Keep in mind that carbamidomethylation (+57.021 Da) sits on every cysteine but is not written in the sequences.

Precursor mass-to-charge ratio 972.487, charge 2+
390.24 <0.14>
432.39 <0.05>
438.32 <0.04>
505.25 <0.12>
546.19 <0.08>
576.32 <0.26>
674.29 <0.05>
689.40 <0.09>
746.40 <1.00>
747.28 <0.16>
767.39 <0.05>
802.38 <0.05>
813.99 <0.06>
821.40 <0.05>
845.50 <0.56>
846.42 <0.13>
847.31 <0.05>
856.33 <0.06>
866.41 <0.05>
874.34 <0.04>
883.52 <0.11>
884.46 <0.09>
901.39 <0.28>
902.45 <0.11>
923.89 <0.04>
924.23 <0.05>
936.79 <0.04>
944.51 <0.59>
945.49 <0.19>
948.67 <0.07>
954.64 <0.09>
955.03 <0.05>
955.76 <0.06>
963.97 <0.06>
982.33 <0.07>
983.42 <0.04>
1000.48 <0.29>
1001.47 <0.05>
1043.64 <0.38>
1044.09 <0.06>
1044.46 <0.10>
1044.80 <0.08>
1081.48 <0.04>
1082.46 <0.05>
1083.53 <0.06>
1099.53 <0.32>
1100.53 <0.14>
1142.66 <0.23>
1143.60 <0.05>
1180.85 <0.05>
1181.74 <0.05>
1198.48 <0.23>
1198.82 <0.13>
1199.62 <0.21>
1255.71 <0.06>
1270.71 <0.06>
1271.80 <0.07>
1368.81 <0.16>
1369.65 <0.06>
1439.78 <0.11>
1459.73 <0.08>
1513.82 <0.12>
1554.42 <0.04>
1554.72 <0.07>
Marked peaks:
- 390.24: y4
- 505.25: y5 +D
- 576.32: y6 +A
- 689.40: y7 +L
- 746.40: y8 +G
- 845.50: y9 +V
- 944.51: y10 +V
- 1043.64: y11 +V
- 1142.66: y12 +V
- 1270.71: y13 +Q
- 1513.82: y15 +DQ
- 821.40: y16^2 +Q
- 546.19: b6
- 674.29: b7 +Q
- 802.38: b8 +Q
- 901.39: b9 +V
- 1000.48: b10 +V
- 1099.53: b11 +V
- 1198.48: b12 +V
- 1255.71: b13 +G
- 1368.81: b14 +L
- 1439.78: b15 +A
- 1554.72: b16 +D
- 883.52: b9-H2O
- 1081.48: b11-H2O
- 1082.46: b11-NH3
- 747.28: y8 iso1
- 846.42: y9 iso1
- 902.45: b9 iso1
- 945.49: y10 iso1
- 1001.47: b10 iso1
- 1100.53: b11 iso1
- 1143.60: y12 iso1
- 1369.65: b14 iso1
Proposed sequence: SGSAQDQQVVVVGLADGGTR
Assignment confidence: 0.99
Could also be: none close
Molecular formula: C79H134N26O31; Calculated mass: 1942.9708 Da; Matched intensity: 76%; Protein match: PH domain-containing protein (AB1Y20_010556, A0AB34IPL7); Organism: Prymnesium parvum; Order taken from the database: S1-A4, G17-R20

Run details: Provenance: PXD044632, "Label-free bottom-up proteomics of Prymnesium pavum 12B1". Taxonomy: Prymnesium parvum. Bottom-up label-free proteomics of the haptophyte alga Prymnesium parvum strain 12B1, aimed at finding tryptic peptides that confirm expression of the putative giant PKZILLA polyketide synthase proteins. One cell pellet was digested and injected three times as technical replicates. Conditions of this sample: strain: 12B1; material: lyophilized cell pellet; extract: tryptic peptides (urea/SDS lysate). Proteins were digested with trypsin. MS/MS on Orbitrap Fusion, fragmentation by CID. The fragment scans are low resolution (about ±0.5 m/z).